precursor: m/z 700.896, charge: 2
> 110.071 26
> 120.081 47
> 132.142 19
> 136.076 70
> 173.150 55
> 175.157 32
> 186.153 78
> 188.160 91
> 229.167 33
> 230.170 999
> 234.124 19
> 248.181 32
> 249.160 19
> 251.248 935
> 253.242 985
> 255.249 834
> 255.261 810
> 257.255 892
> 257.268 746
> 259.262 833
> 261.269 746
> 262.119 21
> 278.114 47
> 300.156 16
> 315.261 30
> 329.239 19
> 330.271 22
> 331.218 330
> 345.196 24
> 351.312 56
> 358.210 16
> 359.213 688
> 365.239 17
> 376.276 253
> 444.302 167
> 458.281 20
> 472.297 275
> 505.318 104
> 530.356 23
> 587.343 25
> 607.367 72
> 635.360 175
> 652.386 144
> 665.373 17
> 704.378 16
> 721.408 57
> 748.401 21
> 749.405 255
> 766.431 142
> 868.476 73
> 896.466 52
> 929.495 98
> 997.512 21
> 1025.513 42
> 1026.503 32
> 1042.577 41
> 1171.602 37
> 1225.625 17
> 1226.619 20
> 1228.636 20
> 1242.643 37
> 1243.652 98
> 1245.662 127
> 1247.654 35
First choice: (tmt)-EIYNFEK(tmt) [very strong, 98%]
Theoretical neutral mass: 1399.7753 Da
Bond coverage: 6 of 6
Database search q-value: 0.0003
Residues the ladder does not order: none
Assignments: [(230.17, "intact tag"), (359.21, "b1"), (331.22, "a1"), (472.30, "b2"), (749.41, "b4"), (376.28, "y1"), (635.36, "b3"), (444.30, "a2"), (652.39, "y3"), (766.43, "y4"), (505.32, "y2"), (929.50, "y5"), (868.48, "a5"), (607.37, "a3"), (136.08, "Imm-Y"), (721.41, "a4"), (896.47, "b5"), (120.08, "Imm-F"), (1025.51, "b6"), (1042.58, "y6")]

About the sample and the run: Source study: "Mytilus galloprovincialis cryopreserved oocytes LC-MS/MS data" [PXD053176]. organism=Mytilus galloprovincialis. Sample details: material: oocytes; multiplexed conditions: seawater control, DMSO 1.5 M, ethylene glycol 1.5 M, each cryoprotectant with flash freezing or monitored slow freezing; fraction: 4. The proteins underwent trypsin digestion. The spectra were recorded on LTQ Orbitrap Elite.